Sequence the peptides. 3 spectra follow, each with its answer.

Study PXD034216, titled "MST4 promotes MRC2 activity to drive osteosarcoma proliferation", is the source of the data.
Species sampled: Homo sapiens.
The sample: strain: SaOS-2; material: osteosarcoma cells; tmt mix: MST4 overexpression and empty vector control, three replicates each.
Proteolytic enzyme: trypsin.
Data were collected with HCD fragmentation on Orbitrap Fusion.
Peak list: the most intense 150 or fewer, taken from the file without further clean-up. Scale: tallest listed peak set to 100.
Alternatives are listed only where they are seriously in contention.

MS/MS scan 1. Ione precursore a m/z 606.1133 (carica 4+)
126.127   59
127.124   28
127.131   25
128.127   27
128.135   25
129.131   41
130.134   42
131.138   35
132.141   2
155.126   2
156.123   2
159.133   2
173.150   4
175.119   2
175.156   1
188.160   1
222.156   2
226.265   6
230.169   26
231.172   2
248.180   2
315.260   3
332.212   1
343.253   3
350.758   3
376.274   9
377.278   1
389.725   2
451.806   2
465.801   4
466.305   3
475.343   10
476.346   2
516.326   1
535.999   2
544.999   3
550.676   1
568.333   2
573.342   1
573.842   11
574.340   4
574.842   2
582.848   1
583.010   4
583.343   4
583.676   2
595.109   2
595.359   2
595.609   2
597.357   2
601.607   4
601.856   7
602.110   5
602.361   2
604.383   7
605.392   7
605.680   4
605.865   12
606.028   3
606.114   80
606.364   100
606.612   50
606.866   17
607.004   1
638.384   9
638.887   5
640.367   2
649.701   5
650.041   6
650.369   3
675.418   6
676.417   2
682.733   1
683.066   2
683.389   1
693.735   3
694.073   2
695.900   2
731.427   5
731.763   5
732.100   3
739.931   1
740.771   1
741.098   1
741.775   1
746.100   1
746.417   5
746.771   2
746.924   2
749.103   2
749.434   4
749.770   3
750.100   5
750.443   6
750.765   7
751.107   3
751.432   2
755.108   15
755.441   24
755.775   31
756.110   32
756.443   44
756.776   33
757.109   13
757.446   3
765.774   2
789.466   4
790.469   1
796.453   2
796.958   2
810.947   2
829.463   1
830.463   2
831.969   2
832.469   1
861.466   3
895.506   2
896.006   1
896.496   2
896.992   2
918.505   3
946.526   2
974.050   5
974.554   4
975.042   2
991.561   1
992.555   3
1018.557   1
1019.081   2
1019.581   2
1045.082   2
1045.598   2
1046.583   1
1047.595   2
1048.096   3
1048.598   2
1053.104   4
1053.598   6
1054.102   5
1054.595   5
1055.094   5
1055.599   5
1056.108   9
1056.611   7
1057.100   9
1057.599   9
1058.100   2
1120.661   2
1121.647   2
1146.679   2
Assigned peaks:
126.127	reporter ion
127.124	reporter ion
127.131	reporter ion
128.127	reporter ion
128.135	reporter ion
129.131	reporter ion
130.134	reporter ion
131.138	reporter ion
132.141	reporter ion isotope
230.169	cleaved tag
231.172	cleaved tag isotope
315.260	a1
343.253	b1
350.758	b2(2+)
376.274	y1
377.278	y1 isotope
465.801	b4(2+)
466.305	b4(2+) isotope
475.343	y2
476.346	y2 isotope
516.326	b5(2+)
544.999	b8(3+)
573.842	b6(2+)
574.340	int(TDK(tmt))
583.010	b9(3+)
583.343	b9(3+) isotope
583.676	b9(3+) 2nd isotope
601.607	precursor-18(4+)
601.856	precursor-17(4+)
602.110	precursor-17(4+) isotope
602.361	precursor-17(4+) 2nd isotope
604.383	y3
606.114	precursor(4+)
606.364	precursor(4+) isotope
606.612	precursor(4+) 2nd isotope
606.866	precursor(4+) 3rd isotope
638.384	y7(2+)
638.887	y7(2+) isotope
649.701	b11(3+)
675.418	y4
676.417	y4 isotope
682.733	b12(3+)
683.066	b12(3+) isotope
693.735	y12(3+)
694.073	y12(3+) isotope
695.900	y8(2+)
746.417	y9(2+)
746.924	y9(2+) isotope
789.466	y5
790.469	y5 isotope
810.947	y10(2+)
861.466	y11(2+)
918.505	y6
974.050	b11(2+)
974.554	b11(2+) isotope
1146.679	b6
Best hit: (tmt)-LK(tmt)TETDK(tmt)ENAEVK(tmt), probability 99%
Mods: a TMT 6/10/11-plex tag on the N-terminus, a TMT 6/10/11-plex tag on K2, a TMT 6/10/11-plex tag on K7 and a TMT 6/10/11-plex tag on K13
Precursor mass error: -2.3 ppm

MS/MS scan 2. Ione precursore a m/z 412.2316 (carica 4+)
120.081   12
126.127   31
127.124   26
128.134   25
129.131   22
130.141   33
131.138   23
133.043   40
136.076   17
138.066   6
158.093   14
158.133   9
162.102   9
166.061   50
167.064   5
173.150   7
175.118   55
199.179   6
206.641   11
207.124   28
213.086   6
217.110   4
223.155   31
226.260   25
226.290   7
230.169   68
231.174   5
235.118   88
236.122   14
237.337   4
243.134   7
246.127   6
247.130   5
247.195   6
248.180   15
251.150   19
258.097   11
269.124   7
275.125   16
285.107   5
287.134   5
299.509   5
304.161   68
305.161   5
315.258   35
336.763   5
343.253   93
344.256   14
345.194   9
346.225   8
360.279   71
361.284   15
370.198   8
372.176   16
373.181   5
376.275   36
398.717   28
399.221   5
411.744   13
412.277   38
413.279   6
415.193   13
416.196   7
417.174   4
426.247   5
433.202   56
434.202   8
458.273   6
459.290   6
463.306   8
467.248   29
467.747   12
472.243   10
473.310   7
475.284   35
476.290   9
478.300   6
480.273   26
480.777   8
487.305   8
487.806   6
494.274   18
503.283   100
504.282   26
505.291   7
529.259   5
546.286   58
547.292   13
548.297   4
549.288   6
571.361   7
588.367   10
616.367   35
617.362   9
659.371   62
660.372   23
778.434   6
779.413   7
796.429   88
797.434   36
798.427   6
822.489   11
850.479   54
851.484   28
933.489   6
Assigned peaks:
126.127	reporter ion
127.124	reporter ion
128.134	reporter ion
129.131	reporter ion
130.141	reporter ion
131.138	reporter ion
133.043	imm. C(cam)
158.093	y1-17
175.118	y1
207.124	int(PH-28)
223.155	int(HI-28)
230.169	cleaved tag
231.174	cleaved tag isotope
235.118	int(PH)
236.122	int(PH) isotope
243.134	int(LE)
247.130	int(HH-28)
251.150	int(HI)
275.125	int(HH)
287.134	y2-17
304.161	y2
305.161	y2 isotope
315.258	a1
343.253	b1
344.256	b1 isotope
372.176	int(PHH)
373.181	int(PHH) isotope
398.717	y6(2+)
399.221	y6(2+) isotope
415.193	y3-18
416.196	y3-18 isotope
433.202	y3
434.202	y3 isotope
467.248	y7(2+)
467.747	y7(2+) isotope
475.284	a2
476.290	a2 isotope
494.274	b6(2+)
503.283	b2
504.282	b2 isotope
505.291	b2 2nd isotope
529.259	y4-17
546.286	y4
547.292	y4 isotope
548.297	y4 2nd isotope
588.367	a3
616.367	b3
659.371	y5
660.372	y5 isotope
796.429	y6
797.434	y6 isotope
822.489	a5
850.479	b5
851.484	b5 isotope
933.489	y7
Best hit: (tmt)-LC(cam)LPHHILEER, probability 99%
Mods: a TMT 6/10/11-plex tag on the N-terminus and carbamidomethylation on C2
Precursor mass error: +0.0 ppm

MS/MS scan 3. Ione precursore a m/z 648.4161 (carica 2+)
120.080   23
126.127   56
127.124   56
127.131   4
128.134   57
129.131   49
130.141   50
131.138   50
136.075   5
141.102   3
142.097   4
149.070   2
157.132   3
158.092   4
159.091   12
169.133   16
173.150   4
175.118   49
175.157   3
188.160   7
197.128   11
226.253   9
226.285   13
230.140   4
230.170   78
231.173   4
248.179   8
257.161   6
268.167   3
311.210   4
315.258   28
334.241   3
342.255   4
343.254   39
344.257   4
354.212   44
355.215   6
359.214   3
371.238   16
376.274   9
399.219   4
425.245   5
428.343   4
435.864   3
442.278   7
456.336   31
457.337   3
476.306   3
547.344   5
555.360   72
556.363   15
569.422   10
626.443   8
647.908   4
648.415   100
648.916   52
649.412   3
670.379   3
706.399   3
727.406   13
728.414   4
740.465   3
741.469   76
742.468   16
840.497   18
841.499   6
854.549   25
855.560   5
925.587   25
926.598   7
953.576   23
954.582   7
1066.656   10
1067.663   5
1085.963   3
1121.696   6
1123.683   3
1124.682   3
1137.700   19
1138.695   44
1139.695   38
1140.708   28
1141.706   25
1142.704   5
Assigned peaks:
126.127	reporter ion
127.124	reporter ion
127.131	reporter ion
128.134	reporter ion
129.131	reporter ion
130.141	reporter ion
131.138	reporter ion
158.092	y1-17
169.133	int(PV-28)
175.118	y1
197.128	int(PV)
230.170	cleaved tag
231.173	cleaved tag isotope
257.161	y2-17
315.258	a1
343.254	b1
344.257	b1 isotope
354.212	y3-17
355.215	y3-17 isotope
371.238	y3
399.219	int(LLGD)
425.245	y4-17
428.343	a2
442.278	y4
456.336	b2
457.337	b2 isotope
555.360	y5
556.363	y5 isotope
569.422	b3
626.443	b4
648.415	precursor(2+)
648.916	precursor(2+) isotope
649.412	precursor(2+) 2nd isotope
670.379	y6
727.406	y7
728.414	y7 isotope
741.469	b5
742.468	b5 isotope
840.497	y8
841.499	y8 isotope
854.549	b6
855.560	b6 isotope
925.587	b7
926.598	b7 isotope
953.576	y9
954.582	y9 isotope
1121.696	b9
Best hit: (tmt)-LLLGDLAPVR, probability 99%
Mods: a TMT 6/10/11-plex tag on the N-terminus
Precursor mass error: +0.1 ppm